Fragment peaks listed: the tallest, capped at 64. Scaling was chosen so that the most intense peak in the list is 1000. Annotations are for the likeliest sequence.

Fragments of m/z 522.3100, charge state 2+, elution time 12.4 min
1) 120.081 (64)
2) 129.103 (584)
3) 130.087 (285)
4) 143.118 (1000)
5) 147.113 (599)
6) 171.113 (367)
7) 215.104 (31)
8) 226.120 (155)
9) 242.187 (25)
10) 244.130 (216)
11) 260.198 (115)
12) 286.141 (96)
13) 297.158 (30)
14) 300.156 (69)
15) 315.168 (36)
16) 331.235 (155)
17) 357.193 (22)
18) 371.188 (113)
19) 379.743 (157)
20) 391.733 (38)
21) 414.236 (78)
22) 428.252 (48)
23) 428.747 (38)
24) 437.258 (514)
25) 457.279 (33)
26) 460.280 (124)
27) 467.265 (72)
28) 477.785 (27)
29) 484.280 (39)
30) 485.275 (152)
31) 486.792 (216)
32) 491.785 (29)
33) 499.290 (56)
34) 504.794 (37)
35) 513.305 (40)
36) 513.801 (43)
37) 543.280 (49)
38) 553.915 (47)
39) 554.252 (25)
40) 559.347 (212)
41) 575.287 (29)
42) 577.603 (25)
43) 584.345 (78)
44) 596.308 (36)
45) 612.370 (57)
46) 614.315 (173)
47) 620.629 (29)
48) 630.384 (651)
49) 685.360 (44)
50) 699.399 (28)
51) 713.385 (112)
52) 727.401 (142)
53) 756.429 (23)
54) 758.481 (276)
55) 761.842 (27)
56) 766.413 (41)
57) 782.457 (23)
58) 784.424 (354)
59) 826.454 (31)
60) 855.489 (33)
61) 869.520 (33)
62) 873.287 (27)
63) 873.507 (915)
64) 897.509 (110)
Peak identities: 129.103 (y1-H2O) | 130.087 (y1-NH3) | 143.118 (a2) | 147.113 (y1) | 171.113 (b2) | 215.104 (int. VD) | 242.187 (y2-H2O) | 244.130 (int. DK) | 260.198 (y2) | 286.141 (b3) | 300.156 (int. AVE) | 315.168 (int. DKA) | 331.235 (y3) | 357.193 (b7++) | 379.743 (y7++) | 414.236 (b4) | 428.252 (y8-H2O++) | 428.747 (y8-NH3++) | 437.258 (y8++) | 457.279 (a5) | 460.280 (y4) | 467.265 (b5-H2O) | 477.785 (y9-H2O++) | 485.275 (b5) | 486.792 (y9++) | 513.305 (parent-H2O++) | 513.801 (parent-NH3++) | 559.347 (y5) | 584.345 (b6) | 612.370 (y6-H2O) | 630.384 (y6) | 713.385 (b7) | 756.429 (a8) | 758.481 (y7) | 766.413 (b8-H2O) | 784.424 (b8) | 855.489 (y8-H2O) | 873.507 (y8) | 897.509 (b9)
Best match: AVDKAVEAIK
Conf.: 0.99
Alternative assignments: none
Modifications: none | Molecular formula: C46H82N12O15 | Share of listed intensity explained: 86% | Protein: Chaperonin GroEL (groEL, A0A1M6E6S5) | Protein positions: 123-132 | Stretches of unproven order: none

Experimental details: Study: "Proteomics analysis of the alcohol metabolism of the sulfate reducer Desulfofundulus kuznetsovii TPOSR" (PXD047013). Organism of origin: Desulfofundulus sp. TPOSR. Recorded for this sample: strain: TPOSR (DSM 110707); genome: GCF_011393055.1; material: cells; treatment: lactate (20 mM) as electron donor; time: mid-exponential phase. Proteins were cut into peptides with trypsin. MS instrument: Orbitrap Exploris 480 | fragmentation: HCD.